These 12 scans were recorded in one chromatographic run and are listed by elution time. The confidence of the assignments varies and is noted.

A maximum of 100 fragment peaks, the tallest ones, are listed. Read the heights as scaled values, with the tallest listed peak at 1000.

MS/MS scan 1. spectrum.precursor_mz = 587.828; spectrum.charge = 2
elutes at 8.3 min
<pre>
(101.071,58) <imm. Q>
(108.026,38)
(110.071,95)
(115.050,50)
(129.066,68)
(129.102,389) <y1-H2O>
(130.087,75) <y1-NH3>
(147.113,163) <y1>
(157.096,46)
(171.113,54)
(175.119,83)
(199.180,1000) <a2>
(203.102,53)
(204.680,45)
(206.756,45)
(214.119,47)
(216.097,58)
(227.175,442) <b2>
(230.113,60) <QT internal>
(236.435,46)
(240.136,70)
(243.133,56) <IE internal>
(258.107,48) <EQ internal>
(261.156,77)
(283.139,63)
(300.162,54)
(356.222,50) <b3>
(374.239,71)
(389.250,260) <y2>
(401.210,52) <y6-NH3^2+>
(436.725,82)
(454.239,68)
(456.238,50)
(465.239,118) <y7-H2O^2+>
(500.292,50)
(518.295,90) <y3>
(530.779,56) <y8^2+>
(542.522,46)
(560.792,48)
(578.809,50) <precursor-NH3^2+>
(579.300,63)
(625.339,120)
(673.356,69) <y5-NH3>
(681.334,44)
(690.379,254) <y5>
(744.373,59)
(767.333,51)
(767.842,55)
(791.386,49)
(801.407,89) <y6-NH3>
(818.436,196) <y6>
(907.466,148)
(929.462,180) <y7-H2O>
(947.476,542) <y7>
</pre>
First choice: LIEQTAEK[+114.0429]K picked at isotope +1 [very likely]
Chemical formula: C50H88N14O18 | Calculated monoisotopic mass: 1172.6401 Da | Share of listed intensity explained: 68% | Taxon: Arabidopsis thaliana

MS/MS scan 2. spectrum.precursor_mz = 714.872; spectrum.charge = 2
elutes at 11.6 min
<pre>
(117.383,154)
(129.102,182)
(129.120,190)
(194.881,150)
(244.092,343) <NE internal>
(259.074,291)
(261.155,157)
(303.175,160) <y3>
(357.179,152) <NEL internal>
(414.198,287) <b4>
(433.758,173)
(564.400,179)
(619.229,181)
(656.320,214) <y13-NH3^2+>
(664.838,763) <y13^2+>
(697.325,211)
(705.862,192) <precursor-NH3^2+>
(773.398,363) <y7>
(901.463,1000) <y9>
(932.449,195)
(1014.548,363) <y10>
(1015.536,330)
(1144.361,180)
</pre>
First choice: VANELGAGNGK[+114.0429]GAR picked at isotope +1 [very likely]
Chemical formula: C57H98N22O21 | Calculated monoisotopic mass: 1426.7277 Da | Share of listed intensity explained: 60%

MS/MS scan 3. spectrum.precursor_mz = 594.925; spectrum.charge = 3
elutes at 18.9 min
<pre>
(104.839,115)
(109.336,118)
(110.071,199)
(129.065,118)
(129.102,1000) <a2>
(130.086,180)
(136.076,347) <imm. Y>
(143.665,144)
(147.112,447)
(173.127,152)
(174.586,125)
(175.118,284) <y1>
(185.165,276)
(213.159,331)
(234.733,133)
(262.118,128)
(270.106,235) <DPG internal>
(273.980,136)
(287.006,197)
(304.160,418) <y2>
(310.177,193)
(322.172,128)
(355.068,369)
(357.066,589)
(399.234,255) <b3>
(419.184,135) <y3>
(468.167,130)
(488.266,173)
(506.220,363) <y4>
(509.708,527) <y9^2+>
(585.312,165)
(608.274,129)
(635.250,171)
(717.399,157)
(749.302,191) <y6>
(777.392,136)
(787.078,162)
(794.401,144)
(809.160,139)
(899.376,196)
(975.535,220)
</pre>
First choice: GVK[+114.0429]YSDPGDNESDER picked at isotope +1 [near certain]
Chemical formula: C71H108N22O32 | Calculated monoisotopic mass: 1780.7500 Da | Share of listed intensity explained: 38%

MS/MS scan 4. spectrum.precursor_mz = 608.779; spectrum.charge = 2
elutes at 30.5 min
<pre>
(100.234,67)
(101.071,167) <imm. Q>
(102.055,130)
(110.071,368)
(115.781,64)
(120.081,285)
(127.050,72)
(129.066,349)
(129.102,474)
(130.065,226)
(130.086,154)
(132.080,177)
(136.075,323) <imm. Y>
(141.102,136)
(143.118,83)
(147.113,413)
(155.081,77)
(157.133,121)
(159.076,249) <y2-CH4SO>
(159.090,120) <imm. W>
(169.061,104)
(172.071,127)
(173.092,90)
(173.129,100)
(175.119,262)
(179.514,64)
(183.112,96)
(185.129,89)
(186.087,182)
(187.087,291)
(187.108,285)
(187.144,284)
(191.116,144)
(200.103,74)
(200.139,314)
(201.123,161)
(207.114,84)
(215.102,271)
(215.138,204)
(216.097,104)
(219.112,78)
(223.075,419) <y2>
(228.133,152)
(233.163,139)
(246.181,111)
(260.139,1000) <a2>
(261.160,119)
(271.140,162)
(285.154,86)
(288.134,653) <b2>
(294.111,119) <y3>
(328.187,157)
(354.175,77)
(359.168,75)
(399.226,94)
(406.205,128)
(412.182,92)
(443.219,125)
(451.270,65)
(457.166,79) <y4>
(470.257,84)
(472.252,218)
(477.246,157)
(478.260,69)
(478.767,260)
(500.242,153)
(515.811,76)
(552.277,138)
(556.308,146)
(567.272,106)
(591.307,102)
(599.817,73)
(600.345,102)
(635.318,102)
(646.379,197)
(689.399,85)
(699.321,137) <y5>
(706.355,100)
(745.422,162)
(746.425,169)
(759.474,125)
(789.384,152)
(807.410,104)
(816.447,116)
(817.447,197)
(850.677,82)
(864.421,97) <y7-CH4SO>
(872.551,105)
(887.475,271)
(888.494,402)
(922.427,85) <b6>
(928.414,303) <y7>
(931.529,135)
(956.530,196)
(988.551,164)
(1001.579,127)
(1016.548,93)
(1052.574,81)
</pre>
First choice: TWTQK[+114.0429]YAM[+15.9949]G picked at isotope +1 [toss-up]

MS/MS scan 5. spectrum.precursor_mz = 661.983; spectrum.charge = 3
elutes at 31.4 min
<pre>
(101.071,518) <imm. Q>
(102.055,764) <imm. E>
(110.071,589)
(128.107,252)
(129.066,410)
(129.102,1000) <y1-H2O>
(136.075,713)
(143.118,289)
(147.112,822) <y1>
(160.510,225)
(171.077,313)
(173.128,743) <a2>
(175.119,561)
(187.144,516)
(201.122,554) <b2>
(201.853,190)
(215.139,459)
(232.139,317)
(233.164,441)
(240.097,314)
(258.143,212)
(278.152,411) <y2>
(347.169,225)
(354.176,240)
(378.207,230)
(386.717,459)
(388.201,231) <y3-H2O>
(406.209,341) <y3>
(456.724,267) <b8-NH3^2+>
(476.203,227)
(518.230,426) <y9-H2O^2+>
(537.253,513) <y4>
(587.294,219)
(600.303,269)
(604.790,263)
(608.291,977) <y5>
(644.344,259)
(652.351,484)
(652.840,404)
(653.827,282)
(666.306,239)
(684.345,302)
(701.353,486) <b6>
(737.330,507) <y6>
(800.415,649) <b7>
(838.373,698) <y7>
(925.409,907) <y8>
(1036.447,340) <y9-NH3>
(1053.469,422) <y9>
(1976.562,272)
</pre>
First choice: VTK[+114.0429]GSNVEQSTEAMQMK picked at isotope +2 [near certain]
Chemical formula: C79H136N24O31S2 | Calculated monoisotopic mass: 1980.9245 Da | Share of listed intensity explained: 53%

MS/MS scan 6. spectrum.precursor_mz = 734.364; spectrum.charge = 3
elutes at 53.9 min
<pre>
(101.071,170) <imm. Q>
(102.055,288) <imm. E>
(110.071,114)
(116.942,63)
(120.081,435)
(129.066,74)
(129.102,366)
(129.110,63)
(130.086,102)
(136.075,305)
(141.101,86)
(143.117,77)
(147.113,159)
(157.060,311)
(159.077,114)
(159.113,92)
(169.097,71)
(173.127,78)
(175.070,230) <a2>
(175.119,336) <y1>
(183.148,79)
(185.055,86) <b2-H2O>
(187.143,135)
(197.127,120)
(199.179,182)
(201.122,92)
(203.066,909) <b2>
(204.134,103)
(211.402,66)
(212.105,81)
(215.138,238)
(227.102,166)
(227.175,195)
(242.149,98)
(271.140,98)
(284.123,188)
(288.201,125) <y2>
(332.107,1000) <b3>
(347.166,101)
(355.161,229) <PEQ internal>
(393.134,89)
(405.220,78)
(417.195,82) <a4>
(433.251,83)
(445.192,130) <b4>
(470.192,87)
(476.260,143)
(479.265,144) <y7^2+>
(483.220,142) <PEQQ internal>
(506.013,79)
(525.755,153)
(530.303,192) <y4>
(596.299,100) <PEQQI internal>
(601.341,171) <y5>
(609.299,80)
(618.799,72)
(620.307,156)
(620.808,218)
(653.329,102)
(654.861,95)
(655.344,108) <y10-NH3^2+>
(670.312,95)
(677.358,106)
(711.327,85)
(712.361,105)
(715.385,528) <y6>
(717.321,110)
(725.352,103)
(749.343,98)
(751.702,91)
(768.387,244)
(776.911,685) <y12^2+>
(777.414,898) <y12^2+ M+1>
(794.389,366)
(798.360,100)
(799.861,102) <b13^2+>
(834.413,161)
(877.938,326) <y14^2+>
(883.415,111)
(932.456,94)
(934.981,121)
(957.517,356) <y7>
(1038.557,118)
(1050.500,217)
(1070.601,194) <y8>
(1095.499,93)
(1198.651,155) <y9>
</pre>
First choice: SDEISDPEQQIK[+114.0429]NANQIR picked at isotope +2 [near certain]
Chemical formula: C89H147N29O36 | Calculated monoisotopic mass: 2198.0564 Da | Share of listed intensity explained: 48%

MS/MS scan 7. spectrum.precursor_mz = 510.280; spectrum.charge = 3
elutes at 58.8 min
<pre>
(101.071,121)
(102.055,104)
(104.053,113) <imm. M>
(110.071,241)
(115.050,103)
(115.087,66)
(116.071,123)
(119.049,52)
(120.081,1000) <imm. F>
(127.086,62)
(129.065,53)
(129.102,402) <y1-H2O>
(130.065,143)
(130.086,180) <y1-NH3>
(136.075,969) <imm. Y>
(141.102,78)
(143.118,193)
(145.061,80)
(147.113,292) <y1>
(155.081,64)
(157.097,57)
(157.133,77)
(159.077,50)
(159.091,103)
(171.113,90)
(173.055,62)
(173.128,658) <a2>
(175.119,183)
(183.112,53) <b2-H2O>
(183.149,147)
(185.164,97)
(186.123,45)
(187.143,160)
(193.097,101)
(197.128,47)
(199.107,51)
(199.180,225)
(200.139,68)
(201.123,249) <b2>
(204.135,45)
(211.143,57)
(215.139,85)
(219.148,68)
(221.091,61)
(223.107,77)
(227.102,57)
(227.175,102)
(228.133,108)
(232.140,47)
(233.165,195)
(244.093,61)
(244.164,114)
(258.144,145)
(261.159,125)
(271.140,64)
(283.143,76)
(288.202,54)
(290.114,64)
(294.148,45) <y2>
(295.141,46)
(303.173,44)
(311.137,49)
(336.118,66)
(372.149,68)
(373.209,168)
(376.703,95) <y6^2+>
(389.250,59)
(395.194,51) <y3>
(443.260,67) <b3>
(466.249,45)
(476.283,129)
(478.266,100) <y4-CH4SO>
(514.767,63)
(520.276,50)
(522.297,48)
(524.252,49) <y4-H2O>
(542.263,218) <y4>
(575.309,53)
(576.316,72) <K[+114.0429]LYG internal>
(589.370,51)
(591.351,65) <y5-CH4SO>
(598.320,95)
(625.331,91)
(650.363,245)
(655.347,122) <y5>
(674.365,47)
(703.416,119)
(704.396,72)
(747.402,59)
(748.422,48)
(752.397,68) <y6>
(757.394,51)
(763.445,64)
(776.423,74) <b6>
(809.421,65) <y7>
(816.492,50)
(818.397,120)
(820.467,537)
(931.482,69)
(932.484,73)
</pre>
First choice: LSK[+114.0429]LYGPIFTM[+15.9949]K picked at isotope +1 [near certain]
Chemical formula: C71H114N16O19S | Calculated monoisotopic mass: 1526.8167 Da | Share of listed intensity explained: 41%

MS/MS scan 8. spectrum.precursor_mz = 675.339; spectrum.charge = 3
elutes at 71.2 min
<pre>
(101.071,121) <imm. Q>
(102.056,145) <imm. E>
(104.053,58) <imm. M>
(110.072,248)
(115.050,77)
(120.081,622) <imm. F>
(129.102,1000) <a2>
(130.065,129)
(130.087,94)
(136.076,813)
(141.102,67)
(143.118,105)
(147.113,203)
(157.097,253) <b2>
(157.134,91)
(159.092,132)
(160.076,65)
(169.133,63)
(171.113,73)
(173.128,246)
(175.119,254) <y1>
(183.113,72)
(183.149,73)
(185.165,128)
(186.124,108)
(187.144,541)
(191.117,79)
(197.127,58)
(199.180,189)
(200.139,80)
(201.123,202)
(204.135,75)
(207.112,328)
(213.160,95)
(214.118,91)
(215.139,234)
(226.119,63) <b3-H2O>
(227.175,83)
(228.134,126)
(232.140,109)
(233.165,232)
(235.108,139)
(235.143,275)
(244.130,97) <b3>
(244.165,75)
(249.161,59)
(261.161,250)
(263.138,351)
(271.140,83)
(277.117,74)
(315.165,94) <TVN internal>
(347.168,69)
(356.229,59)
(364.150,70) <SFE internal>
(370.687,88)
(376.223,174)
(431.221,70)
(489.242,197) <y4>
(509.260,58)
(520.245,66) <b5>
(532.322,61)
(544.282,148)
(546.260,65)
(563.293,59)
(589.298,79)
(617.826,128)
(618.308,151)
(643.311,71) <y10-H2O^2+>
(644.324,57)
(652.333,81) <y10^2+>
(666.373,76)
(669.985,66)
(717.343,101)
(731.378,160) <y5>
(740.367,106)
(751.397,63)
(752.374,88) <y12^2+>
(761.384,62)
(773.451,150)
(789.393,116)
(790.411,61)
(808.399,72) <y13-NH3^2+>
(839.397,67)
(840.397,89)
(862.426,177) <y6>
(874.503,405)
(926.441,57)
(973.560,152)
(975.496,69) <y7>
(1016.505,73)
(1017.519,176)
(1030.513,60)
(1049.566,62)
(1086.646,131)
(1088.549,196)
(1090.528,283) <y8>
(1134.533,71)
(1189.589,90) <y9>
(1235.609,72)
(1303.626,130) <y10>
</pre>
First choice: GVSFETVNVDLMK[+114.0429]GEQR picked at isotope +1 [near certain]
Chemical formula: C85H139N25O30S | Calculated monoisotopic mass: 2021.9840 Da | Share of listed intensity explained: 29%

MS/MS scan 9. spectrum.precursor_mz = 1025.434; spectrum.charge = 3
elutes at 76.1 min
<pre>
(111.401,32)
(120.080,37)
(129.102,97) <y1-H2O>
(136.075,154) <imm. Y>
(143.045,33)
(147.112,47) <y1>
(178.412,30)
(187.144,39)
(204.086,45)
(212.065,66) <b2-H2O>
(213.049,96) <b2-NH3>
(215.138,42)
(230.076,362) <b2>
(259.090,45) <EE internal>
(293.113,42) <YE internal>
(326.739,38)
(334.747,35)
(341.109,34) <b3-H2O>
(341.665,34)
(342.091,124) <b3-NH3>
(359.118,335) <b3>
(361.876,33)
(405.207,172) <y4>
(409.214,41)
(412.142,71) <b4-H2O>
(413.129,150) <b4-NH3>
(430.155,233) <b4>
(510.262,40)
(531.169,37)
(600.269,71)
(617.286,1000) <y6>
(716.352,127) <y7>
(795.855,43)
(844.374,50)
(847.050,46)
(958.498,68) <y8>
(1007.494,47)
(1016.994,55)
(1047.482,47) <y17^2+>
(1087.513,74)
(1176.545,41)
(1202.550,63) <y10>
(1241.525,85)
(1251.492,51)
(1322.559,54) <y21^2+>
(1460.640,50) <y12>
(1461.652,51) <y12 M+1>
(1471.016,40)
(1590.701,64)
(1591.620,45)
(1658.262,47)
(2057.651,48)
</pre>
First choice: DNEAYEEELLDYEEEDEK[+114.0429]VPDSGNK picked at isotope +1 [very likely]
Chemical formula: C128H189N31O57 | Calculated monoisotopic mass: 3072.2844 Da | Share of listed intensity explained: 73%

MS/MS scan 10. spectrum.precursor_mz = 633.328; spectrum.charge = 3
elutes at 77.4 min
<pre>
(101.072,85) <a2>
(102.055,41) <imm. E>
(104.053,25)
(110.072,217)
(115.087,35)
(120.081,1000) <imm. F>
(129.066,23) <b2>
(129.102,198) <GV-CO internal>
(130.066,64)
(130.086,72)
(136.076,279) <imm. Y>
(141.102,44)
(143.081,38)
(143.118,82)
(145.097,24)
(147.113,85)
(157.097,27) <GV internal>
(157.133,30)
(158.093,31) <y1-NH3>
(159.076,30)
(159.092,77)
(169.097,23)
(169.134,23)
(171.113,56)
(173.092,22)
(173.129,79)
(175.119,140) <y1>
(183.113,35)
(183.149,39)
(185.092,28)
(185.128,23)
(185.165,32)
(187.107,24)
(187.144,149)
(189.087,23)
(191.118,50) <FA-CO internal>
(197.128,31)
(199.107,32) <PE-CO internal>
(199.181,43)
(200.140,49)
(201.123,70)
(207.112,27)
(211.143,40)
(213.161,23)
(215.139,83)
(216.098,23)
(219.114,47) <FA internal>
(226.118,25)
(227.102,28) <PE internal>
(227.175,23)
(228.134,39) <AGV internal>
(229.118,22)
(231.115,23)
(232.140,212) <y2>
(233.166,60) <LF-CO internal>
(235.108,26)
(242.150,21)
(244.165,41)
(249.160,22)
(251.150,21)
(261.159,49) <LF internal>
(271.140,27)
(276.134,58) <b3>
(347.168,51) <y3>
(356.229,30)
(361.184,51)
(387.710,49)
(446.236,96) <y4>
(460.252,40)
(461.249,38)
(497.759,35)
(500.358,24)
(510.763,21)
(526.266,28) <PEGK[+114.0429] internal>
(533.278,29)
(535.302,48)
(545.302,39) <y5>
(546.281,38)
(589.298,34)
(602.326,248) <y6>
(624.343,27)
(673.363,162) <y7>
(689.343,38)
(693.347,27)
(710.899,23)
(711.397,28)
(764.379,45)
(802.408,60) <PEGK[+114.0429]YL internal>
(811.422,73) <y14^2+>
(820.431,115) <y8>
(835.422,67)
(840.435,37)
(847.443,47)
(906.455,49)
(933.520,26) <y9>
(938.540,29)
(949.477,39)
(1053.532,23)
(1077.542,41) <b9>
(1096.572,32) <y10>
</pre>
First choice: AGFPEGK[+114.0429]YLFAGVVDGR picked at isotope +1 [near certain]
Chemical formula: C87H129N23O25 | Calculated monoisotopic mass: 1895.9530 Da | Share of listed intensity explained: 53%

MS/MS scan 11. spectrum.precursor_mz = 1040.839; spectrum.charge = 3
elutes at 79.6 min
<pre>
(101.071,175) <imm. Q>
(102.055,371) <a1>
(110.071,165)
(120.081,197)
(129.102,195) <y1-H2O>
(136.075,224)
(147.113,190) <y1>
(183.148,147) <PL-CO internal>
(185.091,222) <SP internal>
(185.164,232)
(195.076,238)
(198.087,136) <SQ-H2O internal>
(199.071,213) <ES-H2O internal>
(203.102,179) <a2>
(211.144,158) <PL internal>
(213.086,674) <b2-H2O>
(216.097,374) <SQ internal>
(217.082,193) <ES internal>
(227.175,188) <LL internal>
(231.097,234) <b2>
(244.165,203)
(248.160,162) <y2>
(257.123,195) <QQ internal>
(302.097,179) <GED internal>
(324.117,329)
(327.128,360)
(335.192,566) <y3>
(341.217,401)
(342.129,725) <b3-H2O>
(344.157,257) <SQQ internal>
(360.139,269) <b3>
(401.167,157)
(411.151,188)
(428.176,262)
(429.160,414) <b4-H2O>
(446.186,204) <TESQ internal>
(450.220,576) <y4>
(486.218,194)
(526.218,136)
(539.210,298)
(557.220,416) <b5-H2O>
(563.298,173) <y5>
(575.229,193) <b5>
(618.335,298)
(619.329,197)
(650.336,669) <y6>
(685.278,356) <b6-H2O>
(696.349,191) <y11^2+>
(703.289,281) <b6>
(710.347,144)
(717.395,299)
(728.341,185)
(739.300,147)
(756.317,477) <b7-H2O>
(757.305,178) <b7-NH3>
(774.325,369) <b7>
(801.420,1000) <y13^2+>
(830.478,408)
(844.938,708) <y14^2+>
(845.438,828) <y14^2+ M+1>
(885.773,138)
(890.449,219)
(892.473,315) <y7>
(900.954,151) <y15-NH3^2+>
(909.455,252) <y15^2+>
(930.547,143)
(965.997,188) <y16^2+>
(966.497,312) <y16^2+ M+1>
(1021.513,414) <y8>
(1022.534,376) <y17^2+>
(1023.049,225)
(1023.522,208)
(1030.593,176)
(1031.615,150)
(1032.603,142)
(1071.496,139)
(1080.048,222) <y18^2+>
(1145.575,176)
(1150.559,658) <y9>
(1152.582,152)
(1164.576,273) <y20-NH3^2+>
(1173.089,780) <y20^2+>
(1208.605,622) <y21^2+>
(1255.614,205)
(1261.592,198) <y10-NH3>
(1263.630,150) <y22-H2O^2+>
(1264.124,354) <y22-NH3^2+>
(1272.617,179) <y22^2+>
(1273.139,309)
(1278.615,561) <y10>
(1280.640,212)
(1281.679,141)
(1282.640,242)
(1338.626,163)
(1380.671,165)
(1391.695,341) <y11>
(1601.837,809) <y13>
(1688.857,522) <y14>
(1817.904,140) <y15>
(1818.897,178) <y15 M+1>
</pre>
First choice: ETESQQAGEDLLESPLLQEEK[+114.0429]SIDSTK picked at isotope +2 [near certain]
Chemical formula: C129H212N34O55 | Calculated monoisotopic mass: 3117.4837 Da | Share of listed intensity explained: 71%

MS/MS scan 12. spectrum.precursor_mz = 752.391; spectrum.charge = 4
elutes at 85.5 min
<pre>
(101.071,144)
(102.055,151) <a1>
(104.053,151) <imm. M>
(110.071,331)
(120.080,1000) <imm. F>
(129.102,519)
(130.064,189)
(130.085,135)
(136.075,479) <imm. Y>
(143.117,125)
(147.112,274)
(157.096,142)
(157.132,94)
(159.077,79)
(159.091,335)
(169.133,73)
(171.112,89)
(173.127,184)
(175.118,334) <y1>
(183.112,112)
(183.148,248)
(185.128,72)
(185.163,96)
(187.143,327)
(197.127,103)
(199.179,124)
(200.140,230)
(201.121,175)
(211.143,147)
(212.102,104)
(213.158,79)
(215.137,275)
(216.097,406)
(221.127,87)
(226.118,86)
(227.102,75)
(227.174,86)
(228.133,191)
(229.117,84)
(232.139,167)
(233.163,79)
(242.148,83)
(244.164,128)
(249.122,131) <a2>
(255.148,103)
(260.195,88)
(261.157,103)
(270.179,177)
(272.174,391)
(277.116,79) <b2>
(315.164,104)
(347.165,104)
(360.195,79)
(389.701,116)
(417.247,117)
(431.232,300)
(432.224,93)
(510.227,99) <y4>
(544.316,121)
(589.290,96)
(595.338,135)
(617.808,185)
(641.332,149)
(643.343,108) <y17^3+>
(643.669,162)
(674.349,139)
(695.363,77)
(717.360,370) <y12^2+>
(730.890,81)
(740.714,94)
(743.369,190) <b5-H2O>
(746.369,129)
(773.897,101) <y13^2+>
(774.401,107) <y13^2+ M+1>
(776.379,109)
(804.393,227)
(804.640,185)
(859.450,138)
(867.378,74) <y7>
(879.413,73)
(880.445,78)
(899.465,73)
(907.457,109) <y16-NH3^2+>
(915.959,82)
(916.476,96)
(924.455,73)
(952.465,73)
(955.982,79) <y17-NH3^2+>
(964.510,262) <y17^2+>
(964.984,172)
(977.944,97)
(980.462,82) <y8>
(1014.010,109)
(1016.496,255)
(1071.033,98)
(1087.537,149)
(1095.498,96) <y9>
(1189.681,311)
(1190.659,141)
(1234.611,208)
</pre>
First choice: EFLK[+114.0429]EVSMPNGLLPLKDIEEVGYDR picked at isotope +1 [likely] / EFLK[+114.0429]EVSMPN[+0.9840]GLLPLKDIEEVGYDR [long shot]
Taxon: Arabidopsis thaliana

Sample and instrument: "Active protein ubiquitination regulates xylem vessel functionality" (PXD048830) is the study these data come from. Sampled organism(s): Arabidopsis thaliana. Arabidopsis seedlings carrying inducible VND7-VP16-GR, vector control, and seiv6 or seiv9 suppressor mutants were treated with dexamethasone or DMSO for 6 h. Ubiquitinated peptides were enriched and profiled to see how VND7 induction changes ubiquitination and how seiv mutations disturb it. Recorded for this sample: material: seedling; treatment: dexamethasone (DEX); dose: 10 uM; time: 6 h; medium: Murashige and Skoog medium; extract: ubiquitin remnant (K-ε-GG) peptide immunoprecipitation. Digestion enzyme: trypsin. Fragmentation by HCD; spectra measured on Q Exactive Plus.